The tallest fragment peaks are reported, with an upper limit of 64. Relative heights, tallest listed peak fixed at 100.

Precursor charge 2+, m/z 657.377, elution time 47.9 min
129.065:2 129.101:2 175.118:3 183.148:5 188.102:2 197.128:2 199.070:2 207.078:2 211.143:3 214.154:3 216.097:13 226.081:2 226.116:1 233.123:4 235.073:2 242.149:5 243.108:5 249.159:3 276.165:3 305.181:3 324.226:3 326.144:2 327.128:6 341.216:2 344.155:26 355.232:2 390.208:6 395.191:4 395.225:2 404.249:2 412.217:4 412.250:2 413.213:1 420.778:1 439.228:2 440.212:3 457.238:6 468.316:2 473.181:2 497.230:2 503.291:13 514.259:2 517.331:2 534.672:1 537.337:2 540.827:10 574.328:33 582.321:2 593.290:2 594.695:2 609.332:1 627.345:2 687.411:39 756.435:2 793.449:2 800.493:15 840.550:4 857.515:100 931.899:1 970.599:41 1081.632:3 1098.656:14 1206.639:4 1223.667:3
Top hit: TNQLGLLAINTR - 99%
Mods: none
Monoisotopic mass: 1312.7463 Da
Matched intensity: 83%
Backbone bonds with an ion: 10 of 11
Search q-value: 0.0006
Source protein: Myeloperoxidase (Mpo, P11247)
Residues: 331-342
Protein's organism: Mus musculus
Stretches of unproven order: T1-N2
Matched peaks: y1 (175.118), y2 (276.165), y3 (390.208), y4 (503.291), y5 (574.328), y6 (687.411), y7 (800.493), y8 (857.515), y9 (970.599), y10 (1098.656), b2 (216.097), b3 (344.155), b4 (457.238), b5 (514.259), b6 (627.345), y10-NH3 (1081.632), y10-H2O²⁺ (540.827), b2-NH3 (199.070), b3-H2O (326.144), b3-NH3 (327.128), b4-H2O (439.228), b4-NH3 (440.212), b5-NH3 (497.230), b6-H2O (609.332), b8-H2O (793.449), a2 (188.102), int QL-CO (214.154), int QL (242.149), int NQ (243.108), int GLLA (355.232), int QLGL (412.250), int NQLG (413.213)

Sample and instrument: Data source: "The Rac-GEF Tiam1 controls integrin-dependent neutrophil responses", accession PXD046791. The sample was taken from Mus musculus. Sample conditions: material: neutrophils; treatment: fMLP; bait GST-Rac1-G15A; extract: GST-Rac1-G15A pull-down, high-pH reversed-phase fractions. For digestion, trypsin was used. Mass spectrometer Orbitrap Fusion Lumos, fragmentation HCD.